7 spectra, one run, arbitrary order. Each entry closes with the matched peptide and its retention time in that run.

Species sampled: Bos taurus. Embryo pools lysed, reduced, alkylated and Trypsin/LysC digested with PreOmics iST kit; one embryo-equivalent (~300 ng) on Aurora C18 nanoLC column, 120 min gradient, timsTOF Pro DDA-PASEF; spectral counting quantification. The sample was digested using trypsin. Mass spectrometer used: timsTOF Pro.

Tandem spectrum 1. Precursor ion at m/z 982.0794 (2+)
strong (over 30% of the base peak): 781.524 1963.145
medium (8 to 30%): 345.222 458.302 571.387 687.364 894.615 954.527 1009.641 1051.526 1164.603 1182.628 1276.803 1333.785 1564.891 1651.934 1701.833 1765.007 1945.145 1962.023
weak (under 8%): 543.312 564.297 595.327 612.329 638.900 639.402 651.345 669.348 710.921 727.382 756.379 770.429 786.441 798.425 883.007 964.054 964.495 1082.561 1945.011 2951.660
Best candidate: VVLSSGSGPGLDLPLILGLR
Estimated probability: 0.99
Annotated peaks: 345.22 y3, 458.30 y4, 543.31 b6, 571.39 y5, 612.33 b7-H2O, 638.90 y12²⁺, 669.35 b8-H2O, 687.36 b8, 710.92 y14²⁺, 781.52 y7, 883.01 y18²⁺, 894.62 y8, 954.53 b11, 1009.64 y9, 1051.53 b12-H2O, 1164.60 b13-H2O, 1182.63 b13, 1276.80 y12, 1564.89 y16, 1651.93 y17, 1765.01 y18, 1963.15 parent
Retention time: 96.7 min

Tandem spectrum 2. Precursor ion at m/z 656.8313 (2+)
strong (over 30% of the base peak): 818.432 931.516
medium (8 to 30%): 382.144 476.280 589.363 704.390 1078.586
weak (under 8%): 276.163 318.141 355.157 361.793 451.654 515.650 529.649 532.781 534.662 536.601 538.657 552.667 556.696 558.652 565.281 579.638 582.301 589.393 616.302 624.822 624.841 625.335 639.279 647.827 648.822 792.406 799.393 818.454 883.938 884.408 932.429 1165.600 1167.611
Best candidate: M[Oxidation]SFLNDLTVTR
Estimated probability: 0.99
Annotated peaks: 276.16 y2, 318.14 b3-CH4SO, 382.14 b3, 476.28 y4, 589.36 y5, 647.83 parent-H2O²⁺, 704.39 y6, 818.43 y7, 931.52 y8, 1078.59 y9
Retention time: 62.2 min

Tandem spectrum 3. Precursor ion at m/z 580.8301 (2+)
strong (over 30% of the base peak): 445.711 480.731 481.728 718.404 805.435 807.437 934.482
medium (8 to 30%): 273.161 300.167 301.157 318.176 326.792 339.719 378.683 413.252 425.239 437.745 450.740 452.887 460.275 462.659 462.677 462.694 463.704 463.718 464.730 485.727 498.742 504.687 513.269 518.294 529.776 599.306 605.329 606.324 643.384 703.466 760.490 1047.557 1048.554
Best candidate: LLESISSLNGK
Estimated probability: 0.99
Annotated peaks: 300.17 y3-H2O, 318.18 y3, 413.25 y4-H2O, 425.24 b4-H2O, 518.29 y5, 605.33 y6, 718.40 y7, 805.44 y8, 934.48 y9, 1047.56 y10, 1048.55 y10 iso1
Retention time: 46.6 min

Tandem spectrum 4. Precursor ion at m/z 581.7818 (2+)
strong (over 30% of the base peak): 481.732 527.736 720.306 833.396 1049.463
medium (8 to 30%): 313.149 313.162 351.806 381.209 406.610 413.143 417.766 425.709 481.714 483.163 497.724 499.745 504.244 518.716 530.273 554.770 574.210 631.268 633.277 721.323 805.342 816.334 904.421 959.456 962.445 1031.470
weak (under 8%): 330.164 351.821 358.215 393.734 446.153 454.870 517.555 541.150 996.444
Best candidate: ISELSEDNQK
Estimated probability: 0.99
Annotated peaks: 330.16 b3, 446.15 int SEDN, 481.73 y8²⁺, 504.24 y4, 530.27 b5, 633.28 y5, 720.31 y6, 833.40 y7, 962.45 y8, 1031.47 y9-H2O, 1049.46 y9
Retention time: 10.4 min

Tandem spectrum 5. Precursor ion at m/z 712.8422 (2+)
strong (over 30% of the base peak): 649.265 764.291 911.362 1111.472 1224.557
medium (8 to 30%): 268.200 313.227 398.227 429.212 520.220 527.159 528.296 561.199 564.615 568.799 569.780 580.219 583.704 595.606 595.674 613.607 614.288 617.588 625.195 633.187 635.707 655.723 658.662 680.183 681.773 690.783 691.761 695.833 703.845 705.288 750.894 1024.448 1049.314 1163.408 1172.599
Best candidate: TVLSLFDEEEDK
Estimated probability: 0.99
Annotated peaks: 520.22 y4, 649.27 y5, 764.29 y6, 911.36 y7, 1024.45 y8, 1111.47 y9, 1224.56 y10
Retention time: 67.8 min

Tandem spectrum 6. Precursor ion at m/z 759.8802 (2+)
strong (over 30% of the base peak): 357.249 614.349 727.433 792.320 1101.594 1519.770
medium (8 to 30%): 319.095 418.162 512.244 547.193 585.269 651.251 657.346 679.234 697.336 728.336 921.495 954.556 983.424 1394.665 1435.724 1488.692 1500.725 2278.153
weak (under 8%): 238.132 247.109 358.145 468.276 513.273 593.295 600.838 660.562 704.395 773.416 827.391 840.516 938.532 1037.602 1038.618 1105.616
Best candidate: [Acetyl]-M[Oxidation]EVM[Oxidation]NLIEQPIK
Estimated probability: 0.99
Annotated peaks: 247.11 int VM[Oxidation], 319.10 b2, 357.25 y3, 418.16 b3, 468.28 y4-NH3, 547.19 b4-H2O, 600.84 y10²⁺, 614.35 y5, 679.23 b5, 727.43 y6, 792.32 b6, 840.52 y7, 954.56 y8, 1037.60 y9-CH4SO, 1101.59 y9
Retention time: 74.9 min

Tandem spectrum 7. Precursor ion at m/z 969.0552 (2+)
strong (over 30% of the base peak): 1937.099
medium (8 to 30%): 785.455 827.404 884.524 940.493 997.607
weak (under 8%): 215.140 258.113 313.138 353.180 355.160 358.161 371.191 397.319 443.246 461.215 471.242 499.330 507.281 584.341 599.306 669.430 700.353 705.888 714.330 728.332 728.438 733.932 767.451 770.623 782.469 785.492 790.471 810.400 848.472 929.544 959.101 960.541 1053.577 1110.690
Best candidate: LDEIEQVILVGGATRVPK
Estimated probability: 0.99
Annotated peaks: 353.18 int IEQ-H2O, 358.16 b3, 371.19 int IEQ, 443.25 a4, 471.24 b4, 499.33 y4, 728.33 b6, 728.44 y7, 733.93 y14²⁺, 767.45 y8-H2O, 785.46 y8, 790.47 y15²⁺, 827.40 b7, 884.52 y9, 940.49 b8, 960.54 parent-NH3²⁺, 997.61 y10, 1053.58 b9, 1110.69 y11, 1937.10 parent
Retention time: 73.7 min